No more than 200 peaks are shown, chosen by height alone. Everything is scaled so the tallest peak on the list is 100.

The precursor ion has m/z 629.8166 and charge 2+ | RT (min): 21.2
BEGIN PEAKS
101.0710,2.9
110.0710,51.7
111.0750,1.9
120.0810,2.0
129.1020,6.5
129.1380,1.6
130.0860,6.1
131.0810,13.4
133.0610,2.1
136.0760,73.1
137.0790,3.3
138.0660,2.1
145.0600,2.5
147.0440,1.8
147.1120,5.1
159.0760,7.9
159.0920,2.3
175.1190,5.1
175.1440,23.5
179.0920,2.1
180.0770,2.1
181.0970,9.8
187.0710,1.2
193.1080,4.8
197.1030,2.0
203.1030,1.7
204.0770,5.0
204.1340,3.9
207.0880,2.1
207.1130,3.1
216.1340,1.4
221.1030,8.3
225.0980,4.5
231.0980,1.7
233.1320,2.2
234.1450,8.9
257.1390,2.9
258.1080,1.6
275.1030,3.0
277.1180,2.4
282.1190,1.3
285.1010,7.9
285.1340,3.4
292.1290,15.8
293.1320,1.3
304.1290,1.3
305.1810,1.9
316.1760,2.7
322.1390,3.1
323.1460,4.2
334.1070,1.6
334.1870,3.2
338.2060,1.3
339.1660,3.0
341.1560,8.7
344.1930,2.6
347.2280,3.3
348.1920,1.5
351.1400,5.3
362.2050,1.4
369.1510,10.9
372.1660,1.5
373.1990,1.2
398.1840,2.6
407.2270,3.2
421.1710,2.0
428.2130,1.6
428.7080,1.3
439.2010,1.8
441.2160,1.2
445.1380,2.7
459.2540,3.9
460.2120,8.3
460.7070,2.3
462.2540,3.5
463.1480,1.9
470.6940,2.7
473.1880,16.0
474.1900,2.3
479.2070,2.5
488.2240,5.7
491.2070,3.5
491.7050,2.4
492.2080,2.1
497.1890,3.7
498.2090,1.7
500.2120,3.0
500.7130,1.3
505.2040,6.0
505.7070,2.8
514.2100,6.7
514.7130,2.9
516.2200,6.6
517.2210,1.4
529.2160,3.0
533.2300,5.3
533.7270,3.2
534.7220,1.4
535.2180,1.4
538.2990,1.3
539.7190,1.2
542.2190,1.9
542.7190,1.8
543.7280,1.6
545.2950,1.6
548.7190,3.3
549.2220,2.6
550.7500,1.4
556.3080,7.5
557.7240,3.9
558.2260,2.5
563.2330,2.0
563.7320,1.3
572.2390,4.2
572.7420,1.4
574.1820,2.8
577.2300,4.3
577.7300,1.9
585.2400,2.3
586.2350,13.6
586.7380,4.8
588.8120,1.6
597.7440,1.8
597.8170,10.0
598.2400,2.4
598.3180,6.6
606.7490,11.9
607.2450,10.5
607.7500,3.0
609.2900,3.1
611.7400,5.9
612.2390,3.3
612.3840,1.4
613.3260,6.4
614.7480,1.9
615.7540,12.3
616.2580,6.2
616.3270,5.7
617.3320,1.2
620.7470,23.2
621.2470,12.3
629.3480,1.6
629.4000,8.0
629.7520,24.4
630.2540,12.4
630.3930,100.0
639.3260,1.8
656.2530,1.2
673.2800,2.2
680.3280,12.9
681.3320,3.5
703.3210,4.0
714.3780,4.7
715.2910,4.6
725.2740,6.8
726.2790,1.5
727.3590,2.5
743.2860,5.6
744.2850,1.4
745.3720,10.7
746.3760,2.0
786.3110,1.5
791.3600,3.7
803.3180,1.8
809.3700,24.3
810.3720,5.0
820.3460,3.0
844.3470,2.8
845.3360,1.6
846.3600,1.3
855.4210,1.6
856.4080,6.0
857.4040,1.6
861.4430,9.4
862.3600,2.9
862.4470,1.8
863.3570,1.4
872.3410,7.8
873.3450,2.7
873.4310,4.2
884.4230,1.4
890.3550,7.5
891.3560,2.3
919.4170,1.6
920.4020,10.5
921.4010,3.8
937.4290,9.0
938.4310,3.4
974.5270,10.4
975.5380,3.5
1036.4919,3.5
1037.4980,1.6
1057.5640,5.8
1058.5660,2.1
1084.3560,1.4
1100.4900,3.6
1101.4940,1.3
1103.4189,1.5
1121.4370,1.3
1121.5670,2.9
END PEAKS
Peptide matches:
1. HM(+15.99)IFTGPPGTGK (high)
Monoisotopic mass: 1257.6176 Da | Protein: ESX-1 secretion system protein EccA1 (eccA1, P9WPH9) | Protein's organism: Mycobacterium tuberculosis
Peak annotations:
y1	147.1120
y2	204.1340
y3	305.1810
y4	362.2050
y5	459.2540
y6	556.3080
y7	613.3260
y8	714.3780
y9	861.4430
y10	974.5270
y11	1121.5670
b2	285.1010
b3	398.1840
b6	703.3210
y1-H2O	129.1020
y1-NH3	130.0860
y4-H2O	344.1930
y6-H2O	538.2990
y11-CH4SO	1057.5640
b2-CH4SO	221.1030
b3-CH4SO	334.1870
b6-CH4SO	639.3260
prec-CH4SO^2+	597.8170
imm(H)	110.0710
imm(F)	120.0810
imm(H) iso1	111.0750
prec-CH4SO^2+ iso1	598.3180
y9 iso1	862.4470
y10 iso1	975.5380
y11-CH4SO iso1	1058.5660
Likely co-fragmented peptide: SAYQEAM(+15.99)DISK (2+, m/z 629.78): b2 159.0760, y2 234.1450, b3 322.1390, y3 347.2280, y4 462.2540, y5 609.2900, y6 680.3280, y7 809.3700, y8 937.4290, y9 1100.4900

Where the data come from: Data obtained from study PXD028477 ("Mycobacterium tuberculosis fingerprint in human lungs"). The study's record names Homo sapiens and Mycobacterium tuberculosis H37Rv. Sample details: material: exhaled breath condensate; extract: total protein, trypsin digest. The protein sample was treated with trypsin for digestion. Mass spectrometer used: Q Exactive HF-X.